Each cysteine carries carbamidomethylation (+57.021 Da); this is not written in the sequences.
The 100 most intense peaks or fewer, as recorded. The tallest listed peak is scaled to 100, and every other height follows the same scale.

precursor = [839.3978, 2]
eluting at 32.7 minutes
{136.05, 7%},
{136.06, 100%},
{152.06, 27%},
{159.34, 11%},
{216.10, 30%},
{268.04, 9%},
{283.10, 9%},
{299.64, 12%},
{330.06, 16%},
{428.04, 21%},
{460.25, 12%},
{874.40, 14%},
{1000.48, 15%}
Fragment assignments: b3 (216.10), y4 (460.25), y8 (874.40)
Peptide matches:
1. SGAM(+15.99)AGTVLNDANNQAK (0.60)
2. none of these (0.40)
Measured neutral mass: 1676.781 Da

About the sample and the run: Digest: trypsin.